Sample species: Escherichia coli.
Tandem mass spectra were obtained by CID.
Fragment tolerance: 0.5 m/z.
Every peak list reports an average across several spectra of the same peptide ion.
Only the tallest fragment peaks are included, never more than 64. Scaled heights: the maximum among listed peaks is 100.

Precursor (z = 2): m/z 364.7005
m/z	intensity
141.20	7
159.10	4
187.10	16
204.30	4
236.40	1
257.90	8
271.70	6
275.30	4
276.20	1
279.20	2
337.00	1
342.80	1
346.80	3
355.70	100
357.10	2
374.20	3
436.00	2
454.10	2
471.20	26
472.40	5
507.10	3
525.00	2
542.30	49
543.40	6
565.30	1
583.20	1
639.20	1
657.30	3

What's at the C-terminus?
Lysine (K)

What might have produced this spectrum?
ADAPVAGK 99%

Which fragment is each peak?
355.70 [prec-H2O(2+)] | 542.30 [y6] | 471.20 [y5] | 187.10 [b2] | 257.90 [b3] | 543.40 [y6 M+1] | 271.70 [y6(2+)] | 472.40 [y5 M+1] | 159.10 [a2] | 275.30 [y3] | 204.30 [y2] | 507.10 [b6-H2O] | 374.20 [y4] | 657.30 [y7] | 454.10 [b5]

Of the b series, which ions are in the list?
b2, b3 and b5.

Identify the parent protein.
PEP-dependent dihydroxyacetone kinase, dihydroxyacetone-binding subunit DhaK (dhaK, P76015), residues 38 to 45.